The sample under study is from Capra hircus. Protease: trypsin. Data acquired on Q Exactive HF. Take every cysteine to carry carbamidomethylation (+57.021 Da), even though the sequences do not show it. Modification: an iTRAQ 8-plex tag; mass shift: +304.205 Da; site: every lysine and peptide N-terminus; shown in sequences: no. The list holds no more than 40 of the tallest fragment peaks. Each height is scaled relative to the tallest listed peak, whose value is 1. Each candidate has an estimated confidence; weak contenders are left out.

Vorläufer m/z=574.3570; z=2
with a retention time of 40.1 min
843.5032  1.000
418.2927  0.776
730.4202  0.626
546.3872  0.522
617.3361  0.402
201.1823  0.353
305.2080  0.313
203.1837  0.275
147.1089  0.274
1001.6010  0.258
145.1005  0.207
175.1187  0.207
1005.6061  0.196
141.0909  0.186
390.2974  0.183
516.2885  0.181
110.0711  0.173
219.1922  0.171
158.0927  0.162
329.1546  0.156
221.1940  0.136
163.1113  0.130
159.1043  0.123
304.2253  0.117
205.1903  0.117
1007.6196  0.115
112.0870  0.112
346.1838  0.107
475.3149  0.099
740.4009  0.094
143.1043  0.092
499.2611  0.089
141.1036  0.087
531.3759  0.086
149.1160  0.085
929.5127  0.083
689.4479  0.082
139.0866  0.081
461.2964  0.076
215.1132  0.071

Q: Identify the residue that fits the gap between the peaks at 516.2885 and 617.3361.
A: Observed difference: 101.0476. Matching residue: threonine (T). Residue mass: 101.0477.

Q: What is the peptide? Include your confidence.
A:
1) LITGLGGGR (near certain, 99%)

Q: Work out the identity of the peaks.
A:
| m/z | ion |
|---|---|
| 112.09 | R-NH3 immonium |
| 158.09 | y1-NH3 |
| 175.12 | y1 |
| 215.11 | y2-NH3 |
| 329.15 | y4-NH3 |
| 346.18 | y4 |
| 390.30 | a1 |
| 418.29 | b1 |
| 499.26 | y6-NH3 |
| 516.29 | y6 |
| 531.38 | b2 |
| 617.34 | y7 |
| 689.45 | b4 |
| 730.42 | y8 |

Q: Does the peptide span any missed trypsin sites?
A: Count: 0.